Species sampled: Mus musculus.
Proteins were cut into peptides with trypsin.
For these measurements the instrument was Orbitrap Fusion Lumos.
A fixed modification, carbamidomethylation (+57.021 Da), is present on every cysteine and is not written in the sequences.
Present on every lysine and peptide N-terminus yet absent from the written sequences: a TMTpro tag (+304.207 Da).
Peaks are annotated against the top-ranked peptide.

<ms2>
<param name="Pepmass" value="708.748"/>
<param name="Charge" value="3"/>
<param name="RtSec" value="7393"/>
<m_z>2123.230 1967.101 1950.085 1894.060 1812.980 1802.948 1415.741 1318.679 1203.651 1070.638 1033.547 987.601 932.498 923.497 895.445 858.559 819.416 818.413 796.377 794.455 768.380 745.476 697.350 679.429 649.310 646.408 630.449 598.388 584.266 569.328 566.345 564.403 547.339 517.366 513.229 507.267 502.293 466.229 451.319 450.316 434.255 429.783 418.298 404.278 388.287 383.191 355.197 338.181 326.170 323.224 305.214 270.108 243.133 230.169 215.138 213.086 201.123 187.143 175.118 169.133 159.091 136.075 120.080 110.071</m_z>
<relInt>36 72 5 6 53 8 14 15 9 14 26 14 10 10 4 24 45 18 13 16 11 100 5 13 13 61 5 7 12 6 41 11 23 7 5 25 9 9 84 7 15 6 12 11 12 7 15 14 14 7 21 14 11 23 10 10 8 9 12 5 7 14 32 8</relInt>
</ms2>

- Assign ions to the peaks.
  451.319 [y1]; 566.345 [y2]; 679.429 [y3]; 794.455 [y4]; 923.497 [y5]; 434.255 [b1]; 547.339 [b2]; 646.408 [b3]; 745.476 [b4]; 858.559 [b5]; 987.601 [b6]; 1070.638 [b7-H2O]; 305.214 [cleaved tag]

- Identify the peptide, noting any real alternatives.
  1. EIVVLETLEDIDK 99%

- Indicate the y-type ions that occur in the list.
  y1, y2, y3, y4 and y5.